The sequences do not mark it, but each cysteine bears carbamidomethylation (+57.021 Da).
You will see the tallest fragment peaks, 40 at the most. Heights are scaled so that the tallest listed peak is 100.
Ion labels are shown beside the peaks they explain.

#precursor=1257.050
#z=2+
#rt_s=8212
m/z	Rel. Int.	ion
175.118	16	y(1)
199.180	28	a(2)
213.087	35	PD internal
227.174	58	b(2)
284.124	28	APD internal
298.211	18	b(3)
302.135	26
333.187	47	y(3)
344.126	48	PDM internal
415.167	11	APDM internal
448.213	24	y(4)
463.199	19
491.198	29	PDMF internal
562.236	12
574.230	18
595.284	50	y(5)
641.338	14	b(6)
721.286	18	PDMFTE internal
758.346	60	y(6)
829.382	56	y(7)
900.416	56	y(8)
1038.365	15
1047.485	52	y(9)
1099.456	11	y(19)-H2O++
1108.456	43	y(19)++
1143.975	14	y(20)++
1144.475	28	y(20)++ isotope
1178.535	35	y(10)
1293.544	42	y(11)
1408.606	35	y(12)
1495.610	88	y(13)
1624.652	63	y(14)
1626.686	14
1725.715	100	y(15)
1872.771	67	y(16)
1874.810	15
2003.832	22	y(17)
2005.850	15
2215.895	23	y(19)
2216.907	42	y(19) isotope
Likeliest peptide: LLAPDMFTESDDMFAAYFDSAR, probability 99%
Share of listed intensity explained: 90% | Cleavages seen: 18 of 21 | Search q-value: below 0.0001 | Neutral mass: 2512.085 Da

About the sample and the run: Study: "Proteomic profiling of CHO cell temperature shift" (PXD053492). Organism(s): Cricetulus griseus. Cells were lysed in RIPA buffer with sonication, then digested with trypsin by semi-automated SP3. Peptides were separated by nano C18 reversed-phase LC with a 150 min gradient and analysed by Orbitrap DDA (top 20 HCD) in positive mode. Conditions of this sample: strain: CHO-K1 (monoclonal antibody producing); material: cells; medium: SFM-II; treatment: temperature shift to 31 °C. The digesting enzyme was trypsin. The instrument in this experiment was Orbitrap Eclipse; ions were fragmented by HCD.